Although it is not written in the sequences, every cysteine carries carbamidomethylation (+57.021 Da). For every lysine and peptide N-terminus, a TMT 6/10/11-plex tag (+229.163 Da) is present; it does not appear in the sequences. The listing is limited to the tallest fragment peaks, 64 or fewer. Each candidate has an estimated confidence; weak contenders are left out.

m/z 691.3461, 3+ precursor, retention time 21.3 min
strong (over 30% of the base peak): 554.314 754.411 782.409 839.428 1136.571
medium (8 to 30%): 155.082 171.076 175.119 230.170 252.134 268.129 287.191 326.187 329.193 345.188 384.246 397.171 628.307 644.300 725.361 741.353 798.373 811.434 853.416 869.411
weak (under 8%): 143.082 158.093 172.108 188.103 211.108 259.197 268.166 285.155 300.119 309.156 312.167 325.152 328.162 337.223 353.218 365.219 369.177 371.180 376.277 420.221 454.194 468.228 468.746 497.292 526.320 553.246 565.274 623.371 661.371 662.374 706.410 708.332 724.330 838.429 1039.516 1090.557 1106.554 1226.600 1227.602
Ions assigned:
mz,ion
175.12,y1
345.19,y3
644.30,y6
741.35,y7
371.18,y7++
798.37,y8
869.41,y9
1039.52,y11
1136.57,y12
287.19,b1
384.25,b2
497.29,b3
554.31,b4
782.41,b6
839.43,b7
1090.56,b10
158.09,y1-NH3
328.16,y3-NH3
724.33,y7-NH3
259.20,a1
526.32,a4
754.41,a6
811.43,a7
143.08,int(P[Oxidation]G-CO)
155.08,int(GP)
171.08,int(P[Oxidation]G)
211.11,int(PP[Oxidation])
252.13,int(GPP)
268.13,int(PP[Oxidation]G)
268.17,int(PGL)
300.12,int(P[Oxidation]GE)
309.16,int(GPPG)
325.15,int(GPP[Oxidation]G)
365.22,int(PPGL)
397.17,int(PP[Oxidation]GE)
553.25,int(PP[Oxidation]GPMG)
230.17,intact tag
Putative peptide: GPP[Oxidation]GPMGPPGLAGPP[Oxidation]GEP[Oxidation]GR
Est. probability: 65%
Observed mass: 2071.016 Da

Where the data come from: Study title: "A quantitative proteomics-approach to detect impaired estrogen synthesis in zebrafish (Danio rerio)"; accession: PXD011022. Sample organism: Danio rerio. The sample: material: testis; time: 21 days exposure. Peptides were produced with trypsin as the protease. Mass spectrometer: Q Exactive.